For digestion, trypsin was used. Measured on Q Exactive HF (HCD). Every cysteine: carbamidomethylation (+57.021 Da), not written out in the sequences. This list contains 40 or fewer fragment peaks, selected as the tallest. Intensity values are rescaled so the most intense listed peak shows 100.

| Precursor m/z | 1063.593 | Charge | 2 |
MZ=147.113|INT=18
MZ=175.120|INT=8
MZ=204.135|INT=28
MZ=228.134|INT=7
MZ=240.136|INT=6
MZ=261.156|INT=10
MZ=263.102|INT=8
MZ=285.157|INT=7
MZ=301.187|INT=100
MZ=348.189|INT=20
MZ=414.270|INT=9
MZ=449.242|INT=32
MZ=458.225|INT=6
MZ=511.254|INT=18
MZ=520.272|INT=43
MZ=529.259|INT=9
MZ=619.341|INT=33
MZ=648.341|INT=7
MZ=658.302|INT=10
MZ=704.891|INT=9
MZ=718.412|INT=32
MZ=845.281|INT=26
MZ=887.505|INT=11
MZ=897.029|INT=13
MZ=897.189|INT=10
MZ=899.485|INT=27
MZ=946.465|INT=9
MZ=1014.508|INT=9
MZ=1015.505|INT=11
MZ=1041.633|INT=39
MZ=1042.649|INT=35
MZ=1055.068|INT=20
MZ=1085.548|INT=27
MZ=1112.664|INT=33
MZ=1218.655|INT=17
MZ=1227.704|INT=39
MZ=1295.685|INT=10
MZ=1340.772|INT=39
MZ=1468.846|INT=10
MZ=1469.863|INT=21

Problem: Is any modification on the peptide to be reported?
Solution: The answer is no.

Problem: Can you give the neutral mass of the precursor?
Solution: 2125.171 Da; that is (m/z − 1.00728) times 2.

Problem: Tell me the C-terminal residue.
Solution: Lysine, symbol K.

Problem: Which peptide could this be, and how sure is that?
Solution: GAVETAEKLDAPLIVVATSGGK
Match confidence: 99%

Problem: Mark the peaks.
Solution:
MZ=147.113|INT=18 y1
MZ=175.120|INT=8 ?
MZ=204.135|INT=28 y2
MZ=228.134|INT=7 b3
MZ=240.136|INT=6 ?
MZ=261.156|INT=10 y3
MZ=263.102|INT=8 ?
MZ=285.157|INT=7 ?
MZ=301.187|INT=100 ?
MZ=348.189|INT=20 y4
MZ=414.270|INT=9 ?
MZ=449.242|INT=32 y5
MZ=458.225|INT=6 b5
MZ=511.254|INT=18 b6-H2O
MZ=520.272|INT=43 y6
MZ=529.259|INT=9 b6
MZ=619.341|INT=33 y7
MZ=648.341|INT=7 b13^2
MZ=658.302|INT=10 b7
MZ=704.891|INT=9 b14^2
MZ=718.412|INT=32 y8
MZ=845.281|INT=26 ?
MZ=887.505|INT=11 ?
MZ=897.029|INT=13 ?
MZ=897.189|INT=10 ?
MZ=899.485|INT=27 b9
MZ=946.465|INT=9 ?
MZ=1014.508|INT=9 b10
MZ=1015.505|INT=11 b10 M+1
MZ=1041.633|INT=39 y11
MZ=1042.649|INT=35 ?
MZ=1055.068|INT=20 p-NH3^2
MZ=1085.548|INT=27 b11
MZ=1112.664|INT=33 y12
MZ=1218.655|INT=17 ?
MZ=1227.704|INT=39 y13
MZ=1295.685|INT=10 b13
MZ=1340.772|INT=39 y14
MZ=1468.846|INT=10 ?
MZ=1469.863|INT=21 ?

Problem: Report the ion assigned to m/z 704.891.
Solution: The peak at m/z 704.891 is b14^2: the first 14 residues (GAVETAEKLDAPLI), charge 2+.

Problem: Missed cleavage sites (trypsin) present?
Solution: The chain stayed uncut after K8, which makes 1.

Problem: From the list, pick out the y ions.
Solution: y1, y2, y3, y4, y5, y6, y7, y8, y11, y12, y13 and y14.

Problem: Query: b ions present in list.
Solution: b3, b5, b6, b7, b9, b10, b11, b13 and b14.